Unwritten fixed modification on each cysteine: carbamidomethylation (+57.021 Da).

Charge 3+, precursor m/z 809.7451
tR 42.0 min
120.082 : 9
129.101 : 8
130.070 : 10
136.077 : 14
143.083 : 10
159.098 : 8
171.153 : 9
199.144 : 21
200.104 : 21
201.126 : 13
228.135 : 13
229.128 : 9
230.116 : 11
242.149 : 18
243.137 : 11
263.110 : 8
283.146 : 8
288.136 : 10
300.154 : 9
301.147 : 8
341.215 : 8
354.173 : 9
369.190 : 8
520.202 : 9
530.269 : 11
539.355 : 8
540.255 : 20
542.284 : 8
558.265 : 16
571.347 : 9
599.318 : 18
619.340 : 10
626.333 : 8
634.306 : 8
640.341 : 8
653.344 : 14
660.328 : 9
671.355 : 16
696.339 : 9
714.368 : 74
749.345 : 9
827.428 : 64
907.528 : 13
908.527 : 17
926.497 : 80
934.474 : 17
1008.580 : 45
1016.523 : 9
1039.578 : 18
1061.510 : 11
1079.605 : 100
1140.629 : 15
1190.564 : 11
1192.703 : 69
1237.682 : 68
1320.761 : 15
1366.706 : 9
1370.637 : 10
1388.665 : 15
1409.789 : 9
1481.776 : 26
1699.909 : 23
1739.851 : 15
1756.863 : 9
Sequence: AAGATWIQFDEPTLVLDLDSHK
Chance of being right: 0.99
Calculated monoisotopic mass: 2426.2118 Da; Cleavages seen: 12 of 21; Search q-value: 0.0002; Measured neutral mass: 2426.213 Da; Stretches of unproven order: A4-W6, Q8-F9, L16-D17, L18-K22
Peak identities: 599.318 is y5; 827.428 is y7; 926.497 is y8; 1039.578 is y9; 1140.629 is y10; 1237.682 is y11; 619.340 is y11^2; 1366.706 is y12; 1481.776 is y13; 1756.863 is y15; 143.083 is b2; 200.104 is b3; 558.265 is b6; 671.355 is b7; 1061.510 is b10; 1190.564 is b11; 1388.665 is b13; 129.101 is y1-H2O; 696.339 is y6-H2O; 1739.851 is y15-NH3; 354.173 is b5-H2O; 540.255 is b6-H2O; 653.344 is b7-H2O; 1370.637 is b13-H2O; 230.116 is internal GAT; 242.149 is internal IQ; 288.136 is internal TW; 520.202 is internal QFDE; 120.082 is imm. F

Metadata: Sample species: Cucumis melo var. momordica. Recorded for this sample: material: phloem sap extracellular vesicles. Proteins were proteolysed with trypsin. The measurements were made on TripleTOF 5600.